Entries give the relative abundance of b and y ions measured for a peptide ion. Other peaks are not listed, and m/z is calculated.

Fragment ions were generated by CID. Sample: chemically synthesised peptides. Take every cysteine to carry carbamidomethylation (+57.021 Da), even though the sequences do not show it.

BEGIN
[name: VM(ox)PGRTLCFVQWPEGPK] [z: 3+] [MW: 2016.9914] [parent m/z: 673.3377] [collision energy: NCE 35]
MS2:
[886.451, 100] "y15++" | [887.924, 10] "b15++" |
[653.326, 5] "b11++" | [841.420, 5] "y7" |
[589.296, 4] "b10++" | [713.362, 4] "y6" |
[247.111, 3] "b2" | [527.282, 3] "y5" |
[539.762, 2] "b9++" | [658.334, 2] "b6" |
[746.365, 2] "b12++" | [624.298, 1] "y10++" |
[859.413, 1] "b14++"
END

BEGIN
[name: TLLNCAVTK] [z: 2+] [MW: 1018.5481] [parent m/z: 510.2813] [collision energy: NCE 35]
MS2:
[805.424, 100] "y7" | [692.340, 35] "y6" |
[215.139, 33] "b2" | [403.215, 21] "y7++" |
[248.160, 9] "y2" | [578.297, 9] "y5" |
[328.223, 8] "b3" | [459.758, 5] "y8++" |
[442.266, 4] "b4" | [772.402, 4] "b7" |
[873.450, 4] "b8" | [347.229, 3] "y3" |
[418.266, 3] "y4" | [673.334, 2] "b6"
END

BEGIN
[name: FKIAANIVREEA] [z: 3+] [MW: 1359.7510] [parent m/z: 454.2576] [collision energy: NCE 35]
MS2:
[603.310, 100] "y5" | [504.241, 43] "y4" |
[636.359, 39] "b11++" | [379.732, 35] "b7++" |
[645.372, 34] "b6" | [415.722, 21] "y7++" |
[302.158, 14] "y5++" | [758.456, 14] "b7" |
[358.701, 12] "y6++" | [323.190, 11] "b6++" |
[429.266, 10] "b8++" | [507.316, 9] "b9++" |
[716.394, 9] "y6" | [486.759, 6] "y9++" |
[531.329, 6] "b5" | [571.838, 5] "b10++" |
[276.171, 4] "b2" | [543.301, 3] "y10++" |
[607.349, 3] "y11++" | [348.140, 2] "y3" |
[389.255, 2] "b3" | [460.292, 2] "b4"
END

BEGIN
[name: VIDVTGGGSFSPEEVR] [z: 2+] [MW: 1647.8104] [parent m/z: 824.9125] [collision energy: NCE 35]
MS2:
[716.357, 100] "y6" | [629.325, 94] "y5" |
[1121.522, 82] "y11" | [1222.570, 63] "y12" |
[863.426, 49] "y7" | [1020.500, 43] "b11" |
[1064.501, 38] "y10" | [933.468, 31] "b10" |
[950.458, 31] "y8" | [1007.479, 31] "y9" |
[786.399, 22] "b9" | [528.303, 16] "b5" |
[328.187, 15] "b3" | [699.367, 15] "b8" |
[718.836, 15] "y14++" | [1474.706, 12] "b15" |
[427.255, 11] "b4" | [642.346, 11] "b7" |
[585.324, 9] "b6" | [1436.665, 9] "y14" |
[661.323, 7] "y13++" | [1321.638, 7] "y13" |
[1375.638, 7] "b14" | [274.187, 5] "y2" |
[403.230, 5] "y3" | [1246.595, 5] "b13" |
[611.789, 4] "y12++" | [775.378, 3] "y15++" |
[532.273, 2] "y4"
END

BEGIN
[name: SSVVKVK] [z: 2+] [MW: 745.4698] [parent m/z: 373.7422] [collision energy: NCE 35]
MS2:
[473.345, 100] "y4" | [572.413, 95] "y5" |
[286.710, 42] "y5++" | [175.071, 35] "b2" |
[147.113, 31] "y1" | [330.226, 29] "y6++" |
[246.181, 15] "y2" | [600.372, 15] "b6" |
[274.140, 13] "b3" | [659.445, 6] "y6" |
[501.303, 2] "b5"
END

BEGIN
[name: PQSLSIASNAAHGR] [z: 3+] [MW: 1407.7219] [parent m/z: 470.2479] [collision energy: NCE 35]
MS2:
[592.313, 100] "y12++" | [440.236, 69] "y4" |
[656.342, 59] "y13++" | [369.199, 39] "y3" |
[226.119, 36] "b2" | [356.678, 31] "y7++" |
[626.351, 31] "b6" | [392.196, 29] "y8++" |
[426.235, 29] "b4" | [548.797, 26] "y11++" |
[448.738, 25] "y9++" | [712.349, 25] "y7" |
[313.151, 24] "b3" | [492.254, 23] "y10++" |
[511.274, 21] "y5" | [625.316, 20] "y6" |
[232.140, 16] "y2" | [589.302, 14] "b12++" |
[697.388, 11] "b7" | [783.386, 11] "y8" |
[175.119, 10] "y1" | [513.267, 10] "b5" |
[185.103, 9] "y3++" | [256.140, 7] "y5++" |
[617.812, 6] "b13++" | [784.420, 6] "b8" |
[220.622, 4] "y4++" | [896.470, 2] "y9" |
[898.463, 2] "b9"
END

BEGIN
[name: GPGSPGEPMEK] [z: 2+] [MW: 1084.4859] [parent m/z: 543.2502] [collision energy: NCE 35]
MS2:
[787.365, 100] "y7" | [299.135, 26] "b4" |
[504.249, 16] "y4" | [582.252, 7] "b7" |
[931.419, 7] "y9" | [394.186, 5] "y7++" |
[514.740, 4] "y10++" | [690.313, 3] "y6" |
[874.398, 3] "y8" | [212.103, 2] "b3" |
[939.388, 2] "b10" | [437.702, 1] "y8++" |
[810.345, 1] "b9"
END

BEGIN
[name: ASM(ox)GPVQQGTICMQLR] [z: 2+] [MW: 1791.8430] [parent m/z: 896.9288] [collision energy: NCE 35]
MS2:
[707.333, 100] "y5" | [978.486, 76] "y8" |
[1106.545, 58] "y9" | [817.894, 47] "y14++" |
[1234.603, 43] "y10" | [744.377, 34] "y13++" |
[815.372, 26] "b8" | [547.302, 24] "y4" |
[820.417, 23] "y6" | [861.410, 21] "y15++" |
[1086.525, 20] "b11" | [687.313, 15] "b7" |
[416.262, 14] "y3" | [715.866, 14] "y12++" |
[921.464, 14] "y7" | [1487.746, 13] "y13" |
[1377.596, 10] "b13" | [1505.655, 10] "b14" |
[1246.555, 9] "b12" | [559.254, 8] "b6" |
[872.393, 8] "b9" | [1430.724, 8] "y12" |
[1618.739, 8] "b15" | [973.441, 7] "b10" |
[617.805, 6] "y10++" | [288.203, 5] "y2" |
[363.133, 3] "b4" | [460.186, 2] "b5" |
[1333.672, 2] "y11" | [306.112, 1] "b3"
END

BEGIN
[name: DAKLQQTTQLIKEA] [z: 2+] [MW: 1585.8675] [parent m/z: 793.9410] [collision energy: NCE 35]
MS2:
[749.417, 100] "b13++" | [1240.690, 94] "b11" |
[736.428, 64] "y13++" | [785.415, 38] "b7" |
[347.193, 37] "y3" | [701.419, 35] "y6" |
[1127.605, 29] "b10" | [1159.632, 21] "y10" |
[1272.716, 20] "y11" | [684.367, 19] "b6" |
[1014.521, 19] "b9" | [428.250, 14] "b4" |
[903.515, 14] "y8" | [1031.573, 14] "y9" |
[556.309, 12] "b5" | [460.277, 11] "y4" |
[564.306, 10] "b10++" | [573.361, 10] "y5" |
[620.848, 5] "b11++" | [886.463, 5] "b8" |
[1368.785, 5] "b12" | [315.166, 4] "b3" |
[802.467, 4] "y7" | [507.764, 2] "b9++" |
[636.862, 1] "y11++"
END

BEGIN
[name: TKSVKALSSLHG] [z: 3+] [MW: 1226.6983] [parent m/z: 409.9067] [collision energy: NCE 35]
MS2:
[500.246, 100] "y5" | [544.345, 9] "b5" |
[230.150, 6] "b2" | [364.737, 6] "b7++" |
[508.311, 5] "b10++" | [613.330, 5] "y6" |
[684.367, 5] "y7" | [213.098, 4] "y2" |
[563.833, 4] "y11++" | [307.169, 3] "y6++" |
[308.195, 3] "b6++" | [342.687, 2] "y7++" |
[416.250, 2] "b4" | [456.269, 2] "y9++" |
[272.676, 1] "b5++" | [317.182, 1] "b3" |
[615.382, 1] "b6" | [812.462, 1] "y8"
END

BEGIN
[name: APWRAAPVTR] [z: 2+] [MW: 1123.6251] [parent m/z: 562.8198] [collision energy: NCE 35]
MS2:
[614.362, 100] "y6" | [653.352, 56] "b6" |
[849.473, 56] "b8" | [950.521, 53] "b9" |
[472.288, 50] "y4" | [543.325, 38] "y5" |
[511.278, 32] "b4" | [175.119, 29] "y1" |
[385.735, 29] "y7++" | [478.775, 24] "y8++" |
[527.301, 21] "y9++" | [375.706, 15] "b7++" |
[582.315, 15] "b5" | [475.764, 12] "b9++" |
[355.176, 9] "b3" | [770.463, 9] "y7" |
[169.097, 6] "b2" | [276.167, 6] "y2" |
[750.405, 6] "b7" | [327.180, 3] "b6++" |
[425.240, 3] "b8++"
END